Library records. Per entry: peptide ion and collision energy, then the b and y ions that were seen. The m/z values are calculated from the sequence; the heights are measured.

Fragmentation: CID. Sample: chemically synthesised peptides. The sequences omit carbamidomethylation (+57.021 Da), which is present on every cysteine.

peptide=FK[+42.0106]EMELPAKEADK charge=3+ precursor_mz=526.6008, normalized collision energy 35
1) 231.613  10 [y4++]
2) 262.140  10 [y2]
3) 318.181  250 [b2]
4) 333.177  40 [y3]
5) 379.706  410 [y7++]
6) 436.248  719 [y8++]
7) 447.224  140 [b3]
8) 462.219  40 [y4]
9) 500.769  30 [y9++]
10) 558.792  20 [b9++]
11) 566.289  250 [y10++]
12) 578.264  60 [b4]
13) 590.314  40 [y5]
14) 623.313  40 [b10++]
15) 630.811  999 [y11++]
16) 658.831  20 [b11++]
17) 661.352  70 [y6]
18) 707.307  330 [b5]
19) 715.863  330 [y12++]
20) 758.404  360 [y7]
21) 820.391  120 [b6]
22) 871.488  30 [y8]
23) 988.481  10 [b8]
24) 1000.531  20 [y9]

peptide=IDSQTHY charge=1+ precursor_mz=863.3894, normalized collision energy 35
1) 319.140  300 [y2]
2) 420.188  170 [y3]
3) 545.257  40 [b5]
4) 548.246  20 [y4]
5) 635.278  999 [y5]
6) 682.315  639 [b6]
7) 750.305  50 [y6]

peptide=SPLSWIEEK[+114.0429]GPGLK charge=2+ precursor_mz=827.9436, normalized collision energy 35
1) 260.197  30 [y2]
2) 298.176  110 [b3]
3) 317.218  20 [y3]
4) 385.208  120 [b4]
5) 414.271  210 [y4]
6) 421.740  20 [y7++]
7) 471.293  569 [y5]
8) 486.261  70 [y8++]
9) 542.803  90 [y9++]
10) 571.287  130 [b5]
11) 592.801  30 [b9++]
12) 621.312  40 [b10++]
13) 635.843  120 [y10++]
14) 669.838  50 [b11++]
15) 679.359  400 [y11++]
16) 684.372  220 [b6]
17) 698.349  140 [b12++]
18) 713.430  440 [y6]
19) 735.901  250 [y12++]
20) 754.891  260 [b13++]
21) 784.428  360 [y13++]
22) 813.414  160 [b7]
23) 842.473  350 [y7]
24) 942.457  180 [b8]
25) 971.516  999 [y8]
26) 1084.600  889 [y9]
27) 1184.595  370 [b9]
28) 1241.616  160 [b10]
29) 1270.679  410 [y10]
30) 1338.669  20 [b11]
31) 1357.711  320 [y11]
32) 1395.690  30 [b12]
33) 1470.795  50 [y12]
34) 1508.774  180 [b13]

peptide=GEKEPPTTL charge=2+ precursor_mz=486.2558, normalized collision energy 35
1) 187.071  184 [b2]
2) 233.150  292 [y2]
3) 315.166  230 [b3]
4) 334.197  31 [y3]
5) 393.224  31 [y7++]
6) 420.709  845 [b8++]
7) 431.250  200 [y4]
8) 444.209  753 [b4]
9) 457.745  46 [y8++]
10) 528.303  999 [y5]
11) 541.262  154 [b5]
12) 638.314  46 [b6]
13) 657.345  184 [y6]
14) 739.362  461 [b7]
15) 785.440  538 [y7]
16) 840.410  292 [b8]

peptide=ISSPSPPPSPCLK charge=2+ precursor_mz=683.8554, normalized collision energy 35
1) 288.155  10 [b3]
2) 351.186  10 [y6++]
3) 385.208  10 [b4]
4) 399.713  50 [y7++]
5) 448.239  879 [y8++]
6) 472.240  140 [b5]
7) 491.755  80 [y9++]
8) 517.280  180 [y4]
9) 540.281  999 [y10++]
10) 569.293  30 [b6]
11) 583.797  959 [y11++]
12) 604.312  20 [y5]
13) 627.313  50 [y12++]
14) 666.346  160 [b7]
15) 701.365  70 [y6]
16) 798.418  170 [y7]
17) 850.430  100 [b9]
18) 895.471  819 [y8]
19) 982.503  80 [y9]
20) 1079.555  150 [y10]
21) 1107.514  10 [b11]
22) 1166.587  40 [y11]
23) 1220.598  50 [b12]

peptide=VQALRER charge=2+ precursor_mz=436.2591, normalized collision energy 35
1) 175.119  999 [y1]
2) 228.134  493 [b2]
3) 284.682  25 [b5++]
4) 287.177  89 [y4++]
5) 299.171  228 [b3]
6) 304.162  228 [y2]
7) 322.696  253 [y5++]
8) 349.203  76 [b6++]
9) 386.725  582 [y6++]
10) 412.255  114 [b4]
11) 460.263  177 [y3]
12) 568.357  202 [b5]
13) 573.347  126 [y4]
14) 644.384  443 [y5]
15) 697.399  961 [b6]
16) 772.442  38 [y6]

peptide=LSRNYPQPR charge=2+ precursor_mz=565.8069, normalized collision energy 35
1) 175.119  118 [y1]
2) 201.123  20 [b2]
3) 272.172  235 [y2]
4) 357.224  196 [b3]
5) 366.195  59 [b6++]
6) 400.230  59 [y3]
7) 430.225  39 [b7++]
8) 465.749  137 [y7++]
9) 471.267  176 [b4]
10) 478.751  20 [b8++]
11) 497.283  920 [y4]
12) 509.265  137 [y8++]
13) 634.331  353 [b5]
14) 660.346  450 [y5]
15) 731.383  118 [b6]
16) 774.389  646 [y6]
17) 859.442  999 [b7]
18) 956.495  157 [b8]

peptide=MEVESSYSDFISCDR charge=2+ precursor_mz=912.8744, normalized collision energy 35
1) 261.090  20 [b2]
2) 290.146  10 [y2]
3) 360.159  60 [b3]
4) 450.177  110 [y3]
5) 489.201  90 [b4]
6) 537.209  999 [y4]
7) 576.233  50 [b5]
8) 625.261  10 [y10++]
9) 650.293  250 [y5]
10) 663.265  50 [b6]
11) 668.777  10 [y11++]
12) 733.299  20 [y12++]
13) 782.833  240 [y13++]
14) 797.361  260 [y6]
15) 826.329  110 [b7]
16) 847.354  20 [y14++]
17) 999.420  699 [y8]
18) 1028.388  120 [b9]
19) 1162.483  400 [y9]
20) 1175.456  100 [b10]
21) 1249.515  290 [y10]
22) 1288.540  330 [b11]
23) 1336.547  380 [y11]
24) 1375.572  70 [b12]
25) 1465.590  180 [y12]
26) 1535.603  20 [b13]
27) 1564.658  60 [y13]
28) 1650.630  20 [b14]

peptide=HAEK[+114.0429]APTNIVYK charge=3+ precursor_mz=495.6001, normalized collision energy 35
1) 147.113  20 [y1]
2) 209.103  90 [b2]
3) 290.646  100 [b4++]
4) 310.176  100 [y2]
5) 326.164  939 [b5++]
6) 338.146  60 [b3]
7) 374.690  100 [b6++]
8) 409.245  130 [y3]
9) 417.740  999 [y7++]
10) 425.214  140 [b7++]
11) 453.258  50 [y8++]
12) 482.236  20 [b8++]
13) 522.329  70 [y4]
14) 538.778  60 [b9++]
15) 574.327  50 [y9++]
16) 580.284  130 [b4]
17) 588.312  110 [b10++]
18) 636.372  160 [y5]
19) 638.848  30 [y10++]
20) 651.321  390 [b5]
21) 669.844  120 [b11++]
22) 674.367  40 [y11++]
23) 737.419  70 [y6]
24) 748.374  20 [b6]
25) 834.472  739 [y7]
26) 905.509  20 [y8]